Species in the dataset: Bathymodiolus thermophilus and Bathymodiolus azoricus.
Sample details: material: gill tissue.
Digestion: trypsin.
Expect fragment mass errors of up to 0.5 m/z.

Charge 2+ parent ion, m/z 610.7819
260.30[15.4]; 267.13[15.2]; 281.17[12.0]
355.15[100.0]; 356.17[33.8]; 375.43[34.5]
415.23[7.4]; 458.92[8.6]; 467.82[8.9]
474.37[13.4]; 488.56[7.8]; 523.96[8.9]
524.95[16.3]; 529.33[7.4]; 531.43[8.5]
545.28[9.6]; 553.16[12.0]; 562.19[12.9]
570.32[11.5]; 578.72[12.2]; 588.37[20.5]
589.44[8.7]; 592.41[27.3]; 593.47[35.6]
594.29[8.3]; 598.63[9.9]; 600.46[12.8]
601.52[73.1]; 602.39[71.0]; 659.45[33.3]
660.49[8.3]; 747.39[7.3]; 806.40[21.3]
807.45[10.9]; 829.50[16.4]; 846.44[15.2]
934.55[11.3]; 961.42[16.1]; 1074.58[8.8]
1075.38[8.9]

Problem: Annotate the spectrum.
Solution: [(260.30, "y2"), (375.43, "y3"), (415.23, "b4"), (458.92, "y8-18^2"), (467.82, "y8^2"), (474.37, "y4"), (524.95, "y9^2"), (545.28, "b5-17"), (562.19, "b5"), (588.37, "y5"), (589.44, "y5 iso1"), (601.52, "p-18^2"), (659.45, "y6"), (660.49, "y6 iso1"), (747.39, "b7"), (806.40, "y7"), (807.45, "y7 iso1"), (846.44, "b8"), (934.55, "y8"), (961.42, "b9"), (1074.58, "b10")]

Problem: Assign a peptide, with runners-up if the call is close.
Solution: DGNQM[+15.9949]ANVDLK
Assignment confidence: 99%

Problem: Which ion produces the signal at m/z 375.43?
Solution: The ion y3 gives the peak at m/z 375.43; it corresponds to the last 3 residues (DLK), charge 1+.

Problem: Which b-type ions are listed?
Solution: b4, b5, b7, b8, b9 and b10.

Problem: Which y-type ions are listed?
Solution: y2, y3, y4, y5, y6, y7, y8 and y9.